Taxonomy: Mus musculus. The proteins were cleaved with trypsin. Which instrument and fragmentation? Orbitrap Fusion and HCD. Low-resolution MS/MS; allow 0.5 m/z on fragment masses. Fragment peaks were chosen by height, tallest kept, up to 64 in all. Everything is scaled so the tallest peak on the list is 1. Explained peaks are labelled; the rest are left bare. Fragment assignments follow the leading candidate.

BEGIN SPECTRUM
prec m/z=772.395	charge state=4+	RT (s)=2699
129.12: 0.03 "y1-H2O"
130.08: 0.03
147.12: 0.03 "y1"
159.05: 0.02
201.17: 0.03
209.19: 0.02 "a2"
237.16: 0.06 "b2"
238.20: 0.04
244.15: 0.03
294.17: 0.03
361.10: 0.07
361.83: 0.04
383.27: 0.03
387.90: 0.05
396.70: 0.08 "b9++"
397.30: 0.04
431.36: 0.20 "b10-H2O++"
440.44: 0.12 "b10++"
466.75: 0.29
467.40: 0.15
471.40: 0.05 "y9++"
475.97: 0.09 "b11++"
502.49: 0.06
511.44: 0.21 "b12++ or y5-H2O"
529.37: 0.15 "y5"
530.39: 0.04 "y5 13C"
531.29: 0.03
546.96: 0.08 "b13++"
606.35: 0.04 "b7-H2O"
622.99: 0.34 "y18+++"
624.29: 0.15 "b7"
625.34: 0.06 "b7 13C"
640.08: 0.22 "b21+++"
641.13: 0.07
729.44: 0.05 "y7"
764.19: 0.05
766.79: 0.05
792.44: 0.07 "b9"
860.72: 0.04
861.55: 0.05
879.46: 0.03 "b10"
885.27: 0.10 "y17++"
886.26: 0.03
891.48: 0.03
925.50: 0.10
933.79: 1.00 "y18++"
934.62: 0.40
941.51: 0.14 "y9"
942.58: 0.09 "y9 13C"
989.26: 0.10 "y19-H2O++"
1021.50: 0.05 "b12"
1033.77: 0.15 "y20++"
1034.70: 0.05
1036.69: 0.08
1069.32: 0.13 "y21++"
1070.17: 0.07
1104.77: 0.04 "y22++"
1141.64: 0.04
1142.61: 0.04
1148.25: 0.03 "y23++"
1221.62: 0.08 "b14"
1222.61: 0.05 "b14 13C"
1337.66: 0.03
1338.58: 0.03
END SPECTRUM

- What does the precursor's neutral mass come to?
  Applying (m/z − 1.00728) × 4 yields 3085.551 Da.

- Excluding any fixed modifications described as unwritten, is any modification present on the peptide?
  No, none.

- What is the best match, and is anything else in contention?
  HVTAASGPASAAAEPPSTGKEIDPDSIPTAIK (0.99)

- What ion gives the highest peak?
  Assignment for m/z 933.79: y18++, i.e. the last 18 residues (PPSTGKEIDPDSIPTAIK), charge 2+.